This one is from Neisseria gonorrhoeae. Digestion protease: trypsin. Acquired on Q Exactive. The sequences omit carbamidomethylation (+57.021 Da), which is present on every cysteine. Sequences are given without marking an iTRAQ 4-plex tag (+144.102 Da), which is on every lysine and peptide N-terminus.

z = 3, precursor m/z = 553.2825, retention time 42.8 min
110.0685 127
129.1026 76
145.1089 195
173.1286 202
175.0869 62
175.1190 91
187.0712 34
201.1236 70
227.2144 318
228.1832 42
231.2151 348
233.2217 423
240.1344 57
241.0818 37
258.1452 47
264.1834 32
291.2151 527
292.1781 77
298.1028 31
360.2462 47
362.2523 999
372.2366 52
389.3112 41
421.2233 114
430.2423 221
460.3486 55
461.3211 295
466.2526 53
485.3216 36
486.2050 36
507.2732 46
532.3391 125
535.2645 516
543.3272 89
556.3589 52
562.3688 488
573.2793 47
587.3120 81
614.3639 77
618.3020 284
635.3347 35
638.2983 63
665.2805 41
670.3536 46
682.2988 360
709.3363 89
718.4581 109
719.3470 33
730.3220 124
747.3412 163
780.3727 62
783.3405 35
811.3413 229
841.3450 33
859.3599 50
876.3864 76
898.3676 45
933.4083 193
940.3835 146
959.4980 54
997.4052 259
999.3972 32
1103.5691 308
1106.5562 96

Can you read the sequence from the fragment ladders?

The precursor sits at m/z 553.2825 with charge 3+, so the neutral mass is 1656.826 Da.

y series read C-terminus first; origin at water plus a proton (19.018):
y1 291.2151: +272.1973 = K(+144.10)
y2 362.2523: +71.0372 = A
y3 461.3211: +99.0688 = V
y4 562.3688: +101.0477 = T
y(n) 718.4581: +156.0893 = a gap, perhaps R, or G + V
MH+ - last y ion: 939.37 = residues not identified by this step

b ions: N-terminus first, starting mass one proton (1.007):
b1 292.1781: +291.1708 = F with the terminal +144.10
b2 421.2233: +129.0452 = E
b3 535.2645: +114.0412 = N
b4 682.2988: +147.0343 = M(+15.99)
b5 811.3413: +129.0425 = E
b6 940.3835: +129.0422 = E
b7 997.4052: +57.0217 = G

Joining the ladders at b 997.4052 and y 562.3688: 99.07 = V

The spectrum matches FENM(+15.99)EEGVTVAK, whose calculated mass is 1656.827 Da.

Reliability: high, 99%
Annotated peaks: intact tag at 145.1089; internal VT-CO at 173.1286; internal EG at 187.0712; internal VT at 201.1236; internal GVT-H2O at 240.1344; internal GVT at 258.1452; a1 at 264.1834; y1 at 291.2151; b1 at 292.1781; y2 at 362.2523; b2 at 421.2233; y3 at 461.3211; a3 at 507.2732; b3 at 535.2645; y4 at 562.3688; b4-CH4SO at 618.3020; b4 at 682.2988; y6 at 718.4581; b5-CH4SO at 747.3412; b5 at 811.3413; b6-CH4SO at 876.3864; b7-CH4SO at 933.4083; b6 at 940.3835; b7 at 997.4052; y9-NH3 at 1106.5562